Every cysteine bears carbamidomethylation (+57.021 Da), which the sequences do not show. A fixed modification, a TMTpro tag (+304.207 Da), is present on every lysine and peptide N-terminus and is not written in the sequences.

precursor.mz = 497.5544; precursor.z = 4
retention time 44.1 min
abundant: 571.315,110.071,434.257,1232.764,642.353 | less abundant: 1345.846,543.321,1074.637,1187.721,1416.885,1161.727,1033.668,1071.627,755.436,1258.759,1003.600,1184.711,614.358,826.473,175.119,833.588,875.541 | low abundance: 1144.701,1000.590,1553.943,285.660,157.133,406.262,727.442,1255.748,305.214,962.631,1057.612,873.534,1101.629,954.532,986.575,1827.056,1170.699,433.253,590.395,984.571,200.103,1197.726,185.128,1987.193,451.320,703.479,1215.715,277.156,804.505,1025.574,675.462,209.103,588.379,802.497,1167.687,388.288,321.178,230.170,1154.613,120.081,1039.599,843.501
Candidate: EHALAQAELLKR 99%
Molecular formula: C76[13C]14H153N21[15N]4O24; Calculated monoisotopic mass: 1986.1871 Da; Error: +0.7 ppm; Intensity explained: 76%; Bonds covered: 9 of 11; Protein's organism: Rattus norvegicus; Residues the ladder does not order: L9-K11
Ions assigned: immonium H (110.071) | int AL-CO (157.133) | y1 (175.119) | int AL (185.128) | int AQ (200.103) | int HA (209.103) | b2-H2O²⁺ (277.156) | whole tag (305.214) | a1 (406.262) | b1 (434.257) | a2 (543.321) | b2 (571.315) | y2-NH3 (590.395) | a3 (614.358) | b3 (642.353) | y3-NH3 (703.479) | a4 (727.442) | b4 (755.436) | b5 (826.473) | y4 (833.588) | b6 (954.532) | y5 (962.631) | b7 (1025.574) | y6 (1033.668) | y7-NH3 (1144.701) | b8 (1154.613) | y7 (1161.727) | y8 (1232.764) | y9 (1345.846) | y10 (1416.885) | y11 (1553.943) | parent (1987.193)

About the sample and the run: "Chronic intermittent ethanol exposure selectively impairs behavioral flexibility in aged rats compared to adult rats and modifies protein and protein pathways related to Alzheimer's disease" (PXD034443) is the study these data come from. In terms of species, the sample is from Rattus norvegicus. Sample conditions: material: hippocampus; time: aged (70 weeks old at start); tmt mix: ethanol gavage and water gavage rats; fraction: 17. Proteins were proteolysed with trypsin. Instrument used: Q Exactive HF.